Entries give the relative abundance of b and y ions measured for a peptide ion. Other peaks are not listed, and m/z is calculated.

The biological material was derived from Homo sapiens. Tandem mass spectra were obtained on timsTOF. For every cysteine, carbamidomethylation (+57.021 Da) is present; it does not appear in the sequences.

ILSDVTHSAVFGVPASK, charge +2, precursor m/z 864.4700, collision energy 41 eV
	402.235	1.000 "y4"
	875.499	0.756 "y9"
	305.182	0.691 "y3"
	766.409	0.683 "b7"
	804.461	0.659 "y8"
	429.234	0.642 "b4"
	962.531	0.593 "y10"
	853.441	0.504 "b8"
	558.325	0.496 "y6"
	1099.589	0.488 "y11"
	705.393	0.480 "y7"
	924.479	0.455 "b9"
	1170.615	0.423 "b11"
	1200.637	0.415 "y12"
	1023.547	0.374 "b10"
	1494.795	0.358 "b15"
	1326.705	0.342 "b13"
	1227.637	0.333 "b12"
	629.350	0.236 "b6"

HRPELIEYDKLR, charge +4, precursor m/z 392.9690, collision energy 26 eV
	633.347	1.000 "b5"
	317.177	0.553 "b5²⁺"
	416.298	0.533 "y3"
	875.473	0.533 "b7"
	260.635	0.484 "b4²⁺"
	288.203	0.436 "y2"
	694.388	0.413 "y5"
	373.719	0.410 "b6²⁺"
	823.431	0.328 "y6"
	294.167	0.325 "b2"
	347.698	0.285 "y5²⁺"
	746.431	0.279 "b6"
	438.240	0.271 "b7²⁺"
	641.333	0.265 "b10²⁺"
	520.263	0.239 "b4"
	1038.537	0.225 "b8"
	1049.599	0.199 "y8"
	531.325	0.145 "y4"

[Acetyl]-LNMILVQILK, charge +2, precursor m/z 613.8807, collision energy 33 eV
	713.492	1.000 "y6"
	600.408	0.861 "y5"
	826.576	0.647 "y7"
	373.281	0.572 "y3"
	501.340	0.562 "y4"
	260.197	0.497 "y2"
	514.269	0.422 "b4"
	627.353	0.358 "b5"
	270.145	0.348 "b2"
	401.185	0.332 "b3"
	726.422	0.289 "b6"
	957.617	0.203 "y8"

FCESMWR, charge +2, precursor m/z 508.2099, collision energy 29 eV
	708.313	1.000 "y5"
	868.344	0.570 "y6"
	579.271	0.403 "y4"
	361.198	0.303 "y2"
	492.239	0.297 "y3"
	308.106	0.164 "b2"

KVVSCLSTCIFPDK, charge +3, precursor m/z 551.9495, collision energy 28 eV
	359.193	1.000 "y3"
	327.239	0.957 "b3"
	880.423	0.790 "y7"
	687.386	0.638 "b6"
	779.376	0.616 "y6"
	574.302	0.536 "b5"
	967.455	0.486 "y8"
	506.261	0.254 "y4"
	875.466	0.254 "b8"

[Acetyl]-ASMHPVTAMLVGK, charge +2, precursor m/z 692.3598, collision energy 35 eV
	915.533	1.000 "y9"
	469.186	0.871 "b4"
	416.287	0.631 "y4"
	1052.592	0.480 "y10"
	303.203	0.418 "y3"
	719.412	0.302 "y7"
	547.327	0.293 "y5"
	1081.517	0.276 "b10"
	665.308	0.267 "b6"
	332.127	0.258 "b3"
	837.392	0.249 "b8"
	968.433	0.244 "b9"
	566.239	0.213 "b5"
	766.355	0.187 "b7"
	1180.585	0.187 "b11"
	1237.607	0.187 "b12"
	818.480	0.142 "y8"

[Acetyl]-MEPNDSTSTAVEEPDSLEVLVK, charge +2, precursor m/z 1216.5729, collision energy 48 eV
	587.376	1.000 "y5"
	1615.843	0.873 "y15"
	1356.726	0.851 "y12"
	1175.489	0.809 "b11"
	787.492	0.745 "y7"
	1528.810	0.670 "y14"
	629.224	0.638 "b5"
	359.265	0.617 "y3"
	700.460	0.617 "y6"
	999.572	0.596 "y9"
	1076.420	0.596 "b10"
	817.303	0.532 "b7"
	716.256	0.479 "b6"
	1257.657	0.468 "y11"
	1128.615	0.330 "y10"
	1427.763	0.287 "y13"

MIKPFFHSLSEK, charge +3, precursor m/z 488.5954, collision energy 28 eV
	610.327	1.000 "y10²⁺"
	563.304	0.816 "y5"
	546.280	0.633 "y9²⁺"
	700.362	0.385 "y6"
	1091.552	0.306 "y9"
	994.499	0.271 "y8"
	476.271	0.256 "y4"
	350.685	0.250 "y6²⁺"
	363.187	0.250 "y3"
	551.299	0.174 "b9²⁺"
	666.869	0.174 "y11²⁺"
	494.757	0.171 "b8²⁺"
	373.227	0.159 "b3"
	497.753	0.139 "y8²⁺"
	245.132	0.126 "b2"
	276.155	0.124 "y2"
	847.431	0.113 "y7"
	451.241	0.094 "b7²⁺"
	1219.647	0.082 "y10"
	617.348	0.078 "b5"
	659.337	0.064 "b11²⁺"
	764.416	0.053 "b6"

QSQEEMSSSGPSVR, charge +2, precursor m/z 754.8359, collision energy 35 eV
	473.199	1.000 "b4"
	689.358	0.824 "y7"
	907.430	0.801 "y9"
	776.390	0.699 "y8"
	602.326	0.631 "y6"
	274.187	0.591 "y2"
	344.156	0.580 "b3"
	1051.400	0.489 "b10"
	1036.473	0.386 "y10"
	733.282	0.341 "b6"
	1165.515	0.335 "y11"
	602.242	0.324 "b5"
	515.294	0.318 "y5"
	1293.574	0.278 "y12"
	458.272	0.256 "y4"
	820.314	0.222 "b7"
	907.346	0.216 "b8"

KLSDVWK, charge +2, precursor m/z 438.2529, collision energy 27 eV
	747.404	1.000 "y6"
	634.320	0.719 "y5"
	543.314	0.639 "b5"
	432.261	0.375 "y3"
	333.192	0.309 "y2"
	242.186	0.281 "b2"
	444.245	0.281 "b4"
	329.218	0.207 "b3"
	547.287	0.147 "y4"
	729.393	0.095 "b6"